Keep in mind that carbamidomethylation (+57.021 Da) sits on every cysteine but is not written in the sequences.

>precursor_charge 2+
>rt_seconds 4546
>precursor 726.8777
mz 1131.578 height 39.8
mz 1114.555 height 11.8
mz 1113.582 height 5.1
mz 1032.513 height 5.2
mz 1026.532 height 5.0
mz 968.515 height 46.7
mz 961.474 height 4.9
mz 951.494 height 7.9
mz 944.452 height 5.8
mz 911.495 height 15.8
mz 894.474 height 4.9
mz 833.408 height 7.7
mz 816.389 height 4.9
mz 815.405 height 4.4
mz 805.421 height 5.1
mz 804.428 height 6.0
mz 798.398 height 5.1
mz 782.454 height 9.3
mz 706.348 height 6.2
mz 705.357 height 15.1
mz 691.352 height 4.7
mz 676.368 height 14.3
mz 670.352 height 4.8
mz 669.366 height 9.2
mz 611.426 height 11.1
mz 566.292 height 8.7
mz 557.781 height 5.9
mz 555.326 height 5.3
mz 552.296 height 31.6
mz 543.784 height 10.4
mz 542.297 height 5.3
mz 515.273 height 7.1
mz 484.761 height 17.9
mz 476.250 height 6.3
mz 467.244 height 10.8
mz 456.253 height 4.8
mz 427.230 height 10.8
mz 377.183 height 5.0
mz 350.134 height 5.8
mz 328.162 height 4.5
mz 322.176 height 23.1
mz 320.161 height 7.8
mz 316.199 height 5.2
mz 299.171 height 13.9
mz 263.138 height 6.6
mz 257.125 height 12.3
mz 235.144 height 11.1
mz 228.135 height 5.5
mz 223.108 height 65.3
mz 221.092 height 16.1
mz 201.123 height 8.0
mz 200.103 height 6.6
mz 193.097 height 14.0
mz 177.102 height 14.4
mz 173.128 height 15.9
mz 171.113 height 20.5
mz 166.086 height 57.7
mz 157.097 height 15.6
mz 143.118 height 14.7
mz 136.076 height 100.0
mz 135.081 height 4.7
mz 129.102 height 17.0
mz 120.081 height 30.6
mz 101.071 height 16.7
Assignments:
m/z 166.086: y1+
m/z 223.108: y2+
m/z 322.176: y3+
m/z 1026.532: y9+
m/z 171.113: b2+
m/z 299.171: b3+
m/z 427.230: b4+
m/z 555.326: b5+
m/z 669.366: b6+
m/z 782.454: b7+
m/z 911.495: b8+
m/z 456.253: b8++
m/z 968.515: b9+
m/z 484.761: b9++
m/z 1131.578: b10+
m/z 566.292: b10++
m/z 894.474: b8-NH3+
m/z 951.494: b9-NH3+
m/z 476.250: b9-NH3++
m/z 1114.555: b10-NH3+
m/z 557.781: b10-NH3++
m/z 143.118: a2+
m/z 129.102: int VG-CO
m/z 157.097: int VG
m/z 193.097: int GY-CO
m/z 200.103: int AQ
m/z 221.092: int GY
m/z 228.135: int NL
m/z 235.144: int YV-CO
m/z 257.125: int QQ
m/z 263.138: int YV
m/z 320.161: int GYV
m/z 328.162: int AQQ
m/z 350.134: int EGY
m/z 377.183: int GYVG
m/z 101.071: Imm-Q
m/z 120.081: Imm-F
m/z 136.076: Imm-Y
Call: VAQQKNLEGYVGF
P(correct): 99%
Cleavages seen: 11 of 12
Species: Homo sapiens
Precursor neutral mass: 1451.741 Da
Order not fixed by the main ion series: V1-A2

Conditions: The biological material was derived from Homo sapiens. Sample details: material: prefrontal cortex, sarkosyl-insoluble filament extract; clinical group: FTLD-TDP type C; extract: sarkosyl-insoluble, chymotrypsin digest; fraction: 3. The digesting enzyme was chymotrypsin. MS instrument: Q Exactive Plus | fragmentation: HCD.